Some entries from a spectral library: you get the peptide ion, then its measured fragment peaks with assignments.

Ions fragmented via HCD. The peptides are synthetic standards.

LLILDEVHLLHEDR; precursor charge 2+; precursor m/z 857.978
(129.102,11) (136.076,15) (175.119,29)(y1)
(199.181,47)(a2) (227.175,100)(b2) (243.117,10)
(249.160,21) (277.153,17) (290.146,20)(y2)
(299.172,8) (340.258,29)(b3) (342.205,14)(int. ILD)
(348.192,10) (358.162,8)(int. LDE) (412.258,8)
(419.190,13)(y3) (455.289,8)(int. LILD) (460.242,10)(y7^2)
(556.247,39)(y4) (565.293,8)(y9-H2O^2) (574.303,9)(y9^2)
(584.334,10) (631.814,13)(y10^2) (669.329,38)(y5)
(688.351,23)(y11^2) (707.379,9) (744.897,35)(y12^2)
(782.417,38)(y6) (801.434,15)(y13^2) (848.973,10)(parent-H2O^2)
(919.475,72)(y7) (933.541,18)(b8) (1018.543,27)(y8)
(1046.638,10)(b9) (1138.566,8) (1147.592,21)(y9)
(1262.614,55)(y10) (1267.604,11) (1375.691,48)(y11)
(1488.773,16)(y12)
Match confidence: 99%